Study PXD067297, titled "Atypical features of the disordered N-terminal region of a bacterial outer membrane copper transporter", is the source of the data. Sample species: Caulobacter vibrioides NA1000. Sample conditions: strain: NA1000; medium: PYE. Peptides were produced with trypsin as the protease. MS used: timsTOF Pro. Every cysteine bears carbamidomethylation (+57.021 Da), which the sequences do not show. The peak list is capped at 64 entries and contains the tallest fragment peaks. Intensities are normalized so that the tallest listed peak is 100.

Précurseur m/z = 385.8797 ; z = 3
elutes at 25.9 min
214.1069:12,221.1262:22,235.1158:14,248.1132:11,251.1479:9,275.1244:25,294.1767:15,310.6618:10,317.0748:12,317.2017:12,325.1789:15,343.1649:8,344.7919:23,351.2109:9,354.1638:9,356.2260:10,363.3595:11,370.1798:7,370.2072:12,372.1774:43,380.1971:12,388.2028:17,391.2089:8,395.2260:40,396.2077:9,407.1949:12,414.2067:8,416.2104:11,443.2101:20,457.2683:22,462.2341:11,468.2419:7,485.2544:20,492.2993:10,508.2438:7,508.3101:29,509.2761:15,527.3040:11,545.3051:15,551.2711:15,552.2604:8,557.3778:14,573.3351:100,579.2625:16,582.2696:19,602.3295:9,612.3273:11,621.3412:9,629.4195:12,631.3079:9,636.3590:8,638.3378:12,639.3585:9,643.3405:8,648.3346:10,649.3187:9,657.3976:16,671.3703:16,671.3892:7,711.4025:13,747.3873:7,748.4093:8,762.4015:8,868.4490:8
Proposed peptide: PHHLYITFK
P(correct): 99%
Monoisotopic mass: 1154.6237 Da
Mass error: -5.5 ppm
Intensity explained: 26%
Backbone bonds with an ion: 6 of 8
Source protein: Adapter for ClpXP proteolysis of tmRNA-tagged proteins SspB (sspB, A0A0H3C8F2)
Location: 41-49
Precursor neutral mass: 1154.617 Da
Order not shown by the fragments: P1-H2, F8-K9
What each peak is:
y2 294.1767
y3 395.2260
y4 508.3101
y5 671.3703
b2 235.1158
b3 372.1774
b4 485.2544
b5 648.3346
b3-H2O 354.1638
precursor-NH3(3+) 380.1971
internal HHL 388.2028
internal HHLY 551.2711